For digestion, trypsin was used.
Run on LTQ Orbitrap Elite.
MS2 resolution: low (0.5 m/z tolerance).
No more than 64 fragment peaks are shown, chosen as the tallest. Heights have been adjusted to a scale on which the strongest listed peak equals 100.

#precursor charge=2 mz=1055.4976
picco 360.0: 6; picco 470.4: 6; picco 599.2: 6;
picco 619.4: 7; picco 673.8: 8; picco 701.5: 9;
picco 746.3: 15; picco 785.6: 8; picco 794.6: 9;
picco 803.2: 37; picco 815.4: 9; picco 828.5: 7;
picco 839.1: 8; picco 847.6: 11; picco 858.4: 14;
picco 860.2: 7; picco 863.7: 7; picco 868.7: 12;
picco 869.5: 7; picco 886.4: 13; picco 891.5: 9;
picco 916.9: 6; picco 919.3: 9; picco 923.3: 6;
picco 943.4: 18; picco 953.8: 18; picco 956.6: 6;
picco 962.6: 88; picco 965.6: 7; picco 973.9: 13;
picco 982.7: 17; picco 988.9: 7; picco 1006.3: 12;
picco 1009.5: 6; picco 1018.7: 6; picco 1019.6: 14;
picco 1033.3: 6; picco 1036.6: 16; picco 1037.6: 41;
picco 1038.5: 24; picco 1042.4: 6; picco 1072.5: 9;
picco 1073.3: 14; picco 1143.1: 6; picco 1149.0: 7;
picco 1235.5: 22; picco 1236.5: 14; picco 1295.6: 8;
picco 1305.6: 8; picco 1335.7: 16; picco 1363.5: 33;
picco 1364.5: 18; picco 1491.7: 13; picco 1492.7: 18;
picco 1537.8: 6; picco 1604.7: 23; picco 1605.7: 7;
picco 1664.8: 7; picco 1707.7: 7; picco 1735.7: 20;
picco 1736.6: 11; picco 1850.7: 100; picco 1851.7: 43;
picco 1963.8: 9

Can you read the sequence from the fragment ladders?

The precursor, m/z 1055.4976 with charge state 2+, has neutral mass 2108.981 Da.

From the C-terminus, the y series, with water plus one proton (19.018) as its origin:
y? 619.4: +600.4 = a gap that this step does not resolve
y? 1038.5: +419.1 = a gap that this step does not resolve
y? 1295.6: +257.1 = possibly A + W, or C(+57.02) + P, or E + K/Q, or R + T
y? 1537.8: +242.2 = possibly E + L/I, or K/Q + N
MH+ exceeds the last y ion by 572.2, corresponding to a gap that this step does not resolve

Here is the b series, read from the N-terminus and starting from a proton (1.007):
b? 701.5: +700.5 = a gap that this step does not resolve
b? 815.4: +113.9 = N
b? 943.4: +128.0 = K/Q
b? 1072.5: +129.1 = E
b? 1235.5: +163.0 = Y
b? 1363.5: +128.0 = K/Q
b? 1491.7: +128.2 = K/Q
b? 1604.7: +113.0 = L/I
b? 1735.7: +131.0 = M
b? 1850.7: +115.0 = D
b? 1963.8: +113.1 = L/I
MH+ less water exceeds the last b ion by 128.2, corresponding to K/Q

Given the precursor mass, the b ion at 701.5 and the y ion at 1537.8 break bonds that are 128.3 apart: K/Q

Partial sequence: {572.2}(K/Q)N(K/Q)EY(K/Q)(K/Q)LMDL(K/Q). Mass does not tell L from I, so L stands for either.

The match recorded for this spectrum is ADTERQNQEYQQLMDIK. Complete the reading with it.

572.2 = ADTER (calculated 572.255)
Its calculated mass is 2108.980 Da, and the precursor gives 2108.981.

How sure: near certain, 99%
Fragment ions: 619.4 [y5+], 1038.5 [y8+ +YQQ], 1295.6 [y10+ +QE], 1537.8 [y12+ +QN], 847.6 [y13++ +R], 962.6 [y15++ +TE], 701.5 [b6+], 815.4 [b7+ +N], 943.4 [b8+ +Q], 1072.5 [b9+ +E], 1235.5 [b10+ +Y], 1363.5 [b11+ +Q], 1491.7 [b12+ +Q], 746.3 [b12++], 1604.7 [b13+ +L], 803.2 [b13++], 1735.7 [b14+ +M], 1850.7 [b15+ +D], 1963.8 [b16+ +I], 982.7 [b16++], 858.4 [y7-NH3+], 1707.7 [a14+], 1236.5 [b10+ iso1], 1364.5 [b11+ iso1], 1605.7 [b13+ iso1], 1736.6 [b14+ iso1], 1851.7 [b15+ iso1]